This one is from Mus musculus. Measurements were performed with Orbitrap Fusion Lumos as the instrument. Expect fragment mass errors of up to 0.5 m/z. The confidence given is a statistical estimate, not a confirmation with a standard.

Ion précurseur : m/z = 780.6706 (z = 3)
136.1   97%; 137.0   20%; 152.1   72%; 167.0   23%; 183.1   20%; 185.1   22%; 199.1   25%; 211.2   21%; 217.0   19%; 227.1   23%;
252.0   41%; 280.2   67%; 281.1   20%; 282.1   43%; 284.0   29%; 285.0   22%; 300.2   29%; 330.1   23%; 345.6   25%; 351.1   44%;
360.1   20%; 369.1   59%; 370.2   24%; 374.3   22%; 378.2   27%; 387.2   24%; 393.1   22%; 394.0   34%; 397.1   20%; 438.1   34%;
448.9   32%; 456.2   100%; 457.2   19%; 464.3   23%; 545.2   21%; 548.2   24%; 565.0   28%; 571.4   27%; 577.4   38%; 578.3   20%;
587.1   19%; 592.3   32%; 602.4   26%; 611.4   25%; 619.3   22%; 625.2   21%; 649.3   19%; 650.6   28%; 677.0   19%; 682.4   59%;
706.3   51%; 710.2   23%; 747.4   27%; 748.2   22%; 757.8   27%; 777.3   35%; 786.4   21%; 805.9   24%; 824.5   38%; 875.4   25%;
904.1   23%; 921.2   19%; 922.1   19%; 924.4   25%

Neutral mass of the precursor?
That works out to 2338.990 Da: (m/z − 1.00728) × 3.

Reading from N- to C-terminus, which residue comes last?
Arginine (R).

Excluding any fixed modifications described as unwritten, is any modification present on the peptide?
Yes, the peptide has phosphorylation on S2 and phosphorylation on S20.

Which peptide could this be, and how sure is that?
IS(ph)PAPSDSSPGELFAGGPGS(ph)PPR
Confidence: probable, 95%

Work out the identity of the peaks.
183.1  b2-H3PO4
280.2  b3-H3PO4
351.1  b4-H3PO4 or y3-H2O
360.1  b3-H2O
369.1  y3
374.3  y7++
378.2  b3
438.1  y4-H3PO4 or y9++
592.3  y6-H3PO4
649.3  y7-H3PO4
706.3  y8-H3PO4
747.4  y7
777.3  y9-H3PO4 or b17-H3PO4++
786.4  y8-H2O
875.4  y9
924.4  y10-H3PO4

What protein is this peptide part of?
PH domain leucine-rich repeat-containing protein phosphatase 1 (Phlpp1, Q8CHE4), residues 285 to 307.

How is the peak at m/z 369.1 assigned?
You are looking at y3 at m/z 369.1, which corresponds to the last 3 residues (PPR), charge 1+.